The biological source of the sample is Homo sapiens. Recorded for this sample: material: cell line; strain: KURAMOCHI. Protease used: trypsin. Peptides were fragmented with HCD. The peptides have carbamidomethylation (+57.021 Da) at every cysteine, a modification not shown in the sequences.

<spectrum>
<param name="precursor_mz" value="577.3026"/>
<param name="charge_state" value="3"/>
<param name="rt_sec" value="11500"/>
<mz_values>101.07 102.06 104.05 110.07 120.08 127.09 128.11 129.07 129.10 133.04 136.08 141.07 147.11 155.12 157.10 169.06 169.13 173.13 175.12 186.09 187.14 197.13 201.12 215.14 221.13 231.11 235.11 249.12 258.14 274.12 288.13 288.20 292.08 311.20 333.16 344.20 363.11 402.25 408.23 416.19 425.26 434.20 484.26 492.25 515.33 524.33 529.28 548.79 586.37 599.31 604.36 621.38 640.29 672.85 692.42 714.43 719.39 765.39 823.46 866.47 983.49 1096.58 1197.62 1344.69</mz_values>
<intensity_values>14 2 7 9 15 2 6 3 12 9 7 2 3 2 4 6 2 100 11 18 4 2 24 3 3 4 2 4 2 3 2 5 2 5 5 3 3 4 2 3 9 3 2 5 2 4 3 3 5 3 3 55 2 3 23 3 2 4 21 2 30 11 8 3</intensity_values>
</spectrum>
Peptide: TVGQFTLCMAPVHLR (almost certain, 99%)
Modified residues: only the fixed ones
Formula: C76H124N22O20S2
Theoretical neutral mass: 1728.8804 Da
Bonds covered: 13 of 14
Species: Homo sapiens
Order not shown by the fragments: T1-V2
Peak annotations:
175.12 y1 +R
288.20 y2 +L
425.26 y3 +H
524.33 y4 +V
621.38 y5 +P
311.20 y5^2
692.42 y6 +A
823.46 y7 +M
983.49 y8 +C
492.25 y8^2
1096.58 y9 +L
548.79 y9^2
1197.62 y10 +T
599.31 y10^2
1344.69 y11 +F
672.85 y11^2
765.39 y13^2 +GQ
201.12 b2 +TV
258.14 b3 +G
408.23 y3-17
604.36 y5-17
173.13 a2
129.10 internal VG-28
157.10 internal VG
169.13 internal PV-28
186.09 internal GQ
187.14 internal TL-28
197.13 internal PV
215.14 internal TL
221.13 internal FT-28
231.11 internal FT-18
249.12 internal FT
274.12 internal LC
292.08 internal CM
333.16 internal GQF
363.11 internal CMA
434.20 internal GQFT
101.07 imm. Q
104.05 imm. M
110.07 imm. H
120.08 imm. F
133.04 imm. C(cam)